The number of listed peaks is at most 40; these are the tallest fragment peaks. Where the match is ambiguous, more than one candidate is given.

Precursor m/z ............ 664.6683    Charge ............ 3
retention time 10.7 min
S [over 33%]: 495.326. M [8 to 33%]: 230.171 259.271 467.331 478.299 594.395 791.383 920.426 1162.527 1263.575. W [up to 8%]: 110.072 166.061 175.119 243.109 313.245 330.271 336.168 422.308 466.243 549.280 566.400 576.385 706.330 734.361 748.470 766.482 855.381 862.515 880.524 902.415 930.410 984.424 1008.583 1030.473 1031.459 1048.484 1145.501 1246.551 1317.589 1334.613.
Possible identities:
#1 K[TMT6plex]HVATNQEGGQM[Oxidation]QYR | fairly high, 95%
Elemental formula: C80[13C]4H135N26[15N]O27S
Bond coverage: 8 of 14
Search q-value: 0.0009
Source protein: Catalase X (katX, P94377)
Position in protein: 393-407
Order not fixed by the main ion series: K1-H2, A4-T5, G9-M12, Q13-Y14
Matched peaks:
110.072 imm. H
175.119 y1
230.171 tag ion
243.109 int. NQ
330.271 a1
466.243 y3
467.331 a2
478.299 b2-NH3
495.326 b2
549.280 y4-CH4SO
566.400 a3
576.385 b3-H2O
594.395 b3
734.361 y6-CH4SO
748.470 b5-H2O
766.482 b5
791.383 y7-CH4SO
855.381 y7
862.515 b6-H2O
880.524 b6
920.426 y8-CH4SO
984.424 y8
1008.583 b7
1048.484 y9-CH4SO
1162.527 y10-CH4SO
1263.575 y11-CH4SO
1334.613 y12-CH4SO

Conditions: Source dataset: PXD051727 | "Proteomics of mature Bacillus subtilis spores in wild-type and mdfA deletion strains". The biological source of the sample is Bacillus subtilis PY79. The sample: strain: PY79; material: mature spores; extract: high pH reversed-phase peptide fraction; fraction: 2. The protease here was trypsin. Spectra from Orbitrap Fusion.